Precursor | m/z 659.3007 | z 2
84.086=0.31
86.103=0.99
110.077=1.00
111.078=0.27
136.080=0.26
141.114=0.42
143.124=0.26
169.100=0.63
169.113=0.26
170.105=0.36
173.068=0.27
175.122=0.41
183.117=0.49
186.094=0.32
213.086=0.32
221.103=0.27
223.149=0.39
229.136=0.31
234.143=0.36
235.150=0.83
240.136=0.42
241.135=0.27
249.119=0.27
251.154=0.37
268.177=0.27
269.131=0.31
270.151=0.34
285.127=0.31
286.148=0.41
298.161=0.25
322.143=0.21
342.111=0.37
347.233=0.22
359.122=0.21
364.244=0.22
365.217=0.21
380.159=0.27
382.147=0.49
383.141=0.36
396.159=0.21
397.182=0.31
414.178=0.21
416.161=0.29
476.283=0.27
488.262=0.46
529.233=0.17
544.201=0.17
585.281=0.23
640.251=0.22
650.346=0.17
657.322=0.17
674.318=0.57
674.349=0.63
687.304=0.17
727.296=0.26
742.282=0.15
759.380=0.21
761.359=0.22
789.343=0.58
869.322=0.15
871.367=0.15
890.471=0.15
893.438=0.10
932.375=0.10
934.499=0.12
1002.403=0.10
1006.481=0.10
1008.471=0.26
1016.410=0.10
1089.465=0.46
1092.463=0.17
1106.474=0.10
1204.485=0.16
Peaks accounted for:
m/z 175.122: y1
m/z 488.262: y5
m/z 674.349: y6
m/z 789.343: y7
m/z 1089.465: y10
m/z 1204.485: y11
m/z 286.148: b3
m/z 529.233: b5
m/z 229.136: y2-NH3
m/z 657.322: y6-NH3
First choice: IDGGWDWGNAAR
Confidence: very strong
Monoisotopic mass: 1316.5898 Da | Precursor mass error: -2.2 ppm | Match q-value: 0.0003 | Measured neutral mass: 1316.587 Da | Order taken from the database: G4-W5, G8-A11

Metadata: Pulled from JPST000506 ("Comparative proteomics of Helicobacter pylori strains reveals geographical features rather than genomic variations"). Conditions of this sample: organism: Helicobacter pylori. Digestion: trypsin.